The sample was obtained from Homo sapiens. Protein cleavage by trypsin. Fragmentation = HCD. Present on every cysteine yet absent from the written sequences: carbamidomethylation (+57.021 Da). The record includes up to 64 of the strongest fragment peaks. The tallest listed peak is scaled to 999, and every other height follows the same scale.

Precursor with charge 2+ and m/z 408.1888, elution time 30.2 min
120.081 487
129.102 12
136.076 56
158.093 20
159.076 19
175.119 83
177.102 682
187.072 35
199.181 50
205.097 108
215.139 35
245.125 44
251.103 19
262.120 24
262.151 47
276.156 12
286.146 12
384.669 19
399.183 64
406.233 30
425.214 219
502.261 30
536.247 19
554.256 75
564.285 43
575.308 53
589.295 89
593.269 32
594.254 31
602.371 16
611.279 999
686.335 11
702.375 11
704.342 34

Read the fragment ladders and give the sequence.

With m/z 408.1888 and charge 2+, the precursor has a neutral mass of 814.363 Da.

y fragments, read from the C-terminus, starting with one water and one proton (19.018):
y1 175.119: +156.101 = R
y2 262.151: +87.032 = S
y3 425.214: +163.063 = Y
y4 554.256: +129.042 = E
y5 611.279: +57.023 = G
From the final y ion to the whole peptide (MH+): 204.09 = tentatively F + G, order unknown

Reading the b ions from the N-terminus, with a proton (1.007) as the start:
b2 205.097: +204.090 = tentatively F + G, order unknown
b3 262.120: +57.023 = G

What the steps support is {204.090}GEYSR; they leave the rest open.

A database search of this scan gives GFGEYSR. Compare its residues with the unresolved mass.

204.090 Da is GF, whose residues add up to 204.090.
Total: 814.361 Da calculated, 814.363 Da from the precursor.

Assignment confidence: 0.99
Assigned peaks: {"y5": 611.279, "a2": 177.102, "imm. F": 120.081, "y3": 425.214, "b2": 205.097, "y1": 175.119, "y4": 554.256, "parent-H2O++": 399.183, "imm. Y": 136.076, "y2": 262.151, "y2-NH3": 245.125, "internal GE": 187.072, "y5-H2O": 593.269, "y5-NH3": 594.254, "b3": 262.120, "y1-NH3": 158.093, "internal GE-CO": 159.076, "internal YS": 251.103, "y4-H2O": 536.247}